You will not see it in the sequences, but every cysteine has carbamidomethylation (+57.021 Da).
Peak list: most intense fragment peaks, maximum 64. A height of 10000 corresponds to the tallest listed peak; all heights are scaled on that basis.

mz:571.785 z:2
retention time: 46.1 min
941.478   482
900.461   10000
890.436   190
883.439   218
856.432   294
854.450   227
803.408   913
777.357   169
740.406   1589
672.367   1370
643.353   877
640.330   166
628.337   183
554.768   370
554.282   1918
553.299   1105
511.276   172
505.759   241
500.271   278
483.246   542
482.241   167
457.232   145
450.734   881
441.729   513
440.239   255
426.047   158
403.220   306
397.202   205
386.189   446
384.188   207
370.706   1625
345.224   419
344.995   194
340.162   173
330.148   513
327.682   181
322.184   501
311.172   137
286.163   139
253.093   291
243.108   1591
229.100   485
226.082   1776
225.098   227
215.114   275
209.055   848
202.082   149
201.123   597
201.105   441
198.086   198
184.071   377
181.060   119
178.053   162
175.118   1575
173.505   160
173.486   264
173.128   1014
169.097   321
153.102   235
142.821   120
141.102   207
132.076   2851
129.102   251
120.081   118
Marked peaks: {"y1 +R": 175.118, "y3 +AV": 345.224, "y5 2+ +PE": 286.163, "y6 +T": 672.367, "y7 +M": 803.408, "y8 +P": 900.461, "y8 2+": 450.734, "b2 +NQ": 243.108, "b3 +P": 340.162, "y6-H2O 2+": 327.682, "y8-NH3": 883.439, "y8-H2O 2+": 441.729, "y9-H2O 2+": 505.759, "b2-H2O": 225.098, "b2-NH3": 226.082, "a2": 215.114, "PM-CO internal": 201.105, "PM internal": 229.100, "PMT internal": 330.148}
Best hit: NQPMTPEAVR, 99%
Mods: none
Monoisotopic mass: 1141.5550 Da
Intensity explained: 51%
Cleavages seen: 6 of 9

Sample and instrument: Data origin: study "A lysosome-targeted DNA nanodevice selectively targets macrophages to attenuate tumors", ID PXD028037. Source organism: Mus musculus. The study asks why tumor-associated macrophages cross-present antigens poorly, linking this to hyperactive lysosomal cysteine protease activity, and tests a lysosome-targeted DNA nanodevice (E64-DNA) that inhibits these proteases in mouse tumor models. Proteomics compared whole-cell lysates of M1 and M2 bone marrow-derived macrophages and sorted M1-like and M2-like tumor-associated macrophages. Cleaved with trypsin. Acquisition: HCD on Orbitrap Fusion Lumos.